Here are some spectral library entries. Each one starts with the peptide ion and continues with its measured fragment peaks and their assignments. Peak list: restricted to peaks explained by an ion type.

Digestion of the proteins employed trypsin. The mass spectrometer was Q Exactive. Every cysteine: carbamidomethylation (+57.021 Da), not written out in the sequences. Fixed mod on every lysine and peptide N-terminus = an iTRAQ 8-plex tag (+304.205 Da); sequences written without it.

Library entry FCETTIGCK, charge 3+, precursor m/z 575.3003
{102.055, 26} = immonium E
{133.043, 42} = immonium C(cam)
{305.209, 32} = cleaved tag
{424.284, 9} = a1
{451.315, 94} = y1
{452.274, 75} = b1
{611.345, 30} = y2
{612.306, 28} = b2
{668.365, 100} = y3
{713.354, 9} = a3
{741.345, 35} = b3
{824.384, 25} = b4-H2O
{842.397, 11} = b4
{925.434, 33} = b5-H2O
{943.444, 12} = b5
Reliability: secure, 99%

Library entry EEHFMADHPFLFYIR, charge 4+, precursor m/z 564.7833
{102.055, 4} = immonium E
{104.053, 3} = immonium M
{110.071, 100} = immonium H
{136.075, 10} = immonium Y
{158.092, 3} = y1-NH3
{175.118, 14} = y1
{217.133, 17} = int PF-CO
{233.164, 3} = int FL-CO
{245.127, 12} = int PF
{261.159, 4} = int FL
{267.107, 2} = int EH
{271.175, 4} = y2-NH3
{288.201, 2} = y2
{305.209, 3} = cleaved tag
{350.679, 17} = b3 2+
{358.211, 3} = int PFL
{424.216, 8} = b4 2+
{434.247, 16} = b1
{451.256, 4} = y3
{489.733, 4} = b5 2+
{535.299, 3} = a2
{582.766, 10} = b7 2+
{598.333, 12} = y4
{651.291, 3} = b8 2+
{672.351, 2} = a3
{700.349, 9} = b3
{711.416, 19} = y5
{847.412, 3} = b4
{858.483, 13} = y6
{955.539, 12} = y7
{1164.522, 6} = b7
Reliability: secure, 99%

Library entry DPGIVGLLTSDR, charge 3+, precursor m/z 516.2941
{112.087, 3} = immonium R-NH3
{143.118, 9} = int GI-CO
{155.081, 7} = int PG
{157.097, 7} = int VG
{158.092, 10} = y1-NH3
{171.113, 3} = int GI
{175.119, 53} = y1
{199.181, 3} = int LL-CO
{215.139, 3} = int LT
{227.174, 3} = int LL
{270.180, 7} = int GIV
{273.118, 7} = y2-NH3
{305.210, 8} = cleaved tag
{344.202, 2} = y10 3+
{360.151, 6} = y3-NH3
{377.178, 12} = y3
{420.234, 100} = b1
{461.197, 3} = y4-NH3
{478.224, 37} = y4
{573.302, 7} = y5-H2O
{574.309, 81} = b3
{591.308, 29} = y5
{659.397, 19} = a4
{687.390, 38} = b4
{704.391, 8} = y6
{743.403, 4} = y7-H2O
{761.414, 43} = y7
{843.476, 15} = b6
{860.487, 16} = y8
Reliability: secure, 99%

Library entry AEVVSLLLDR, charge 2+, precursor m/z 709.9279
{112.087, 5} = immonium R-NH3
{158.092, 10} = y1-NH3
{175.119, 100} = y1
{290.145, 4} = y2
{305.207, 16} = cleaved tag
{376.244, 41} = b1
{505.287, 25} = b2
{576.364, 4} = a3
{604.354, 16} = b3
{703.418, 5} = b4
{716.424, 12} = y6
{772.432, 6} = b5-H2O
{790.462, 6} = b5
{815.493, 11} = y7
{903.536, 5} = b6
{914.561, 17} = y8
{1043.600, 17} = y9
Reliability: secure, 99%

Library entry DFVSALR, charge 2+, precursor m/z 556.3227
{112.087, 11} = immonium R-NH3
{158.092, 28} = y1-NH3
{175.119, 100} = y1
{271.175, 10} = y2-NH3
{305.209, 10} = cleaved tag
{420.236, 62} = b1
{446.268, 27} = y4
{567.301, 27} = b2
{666.368, 10} = b3
{692.401, 65} = y6
{753.395, 10} = b4
{824.443, 10} = b5
Reliability: secure, 98%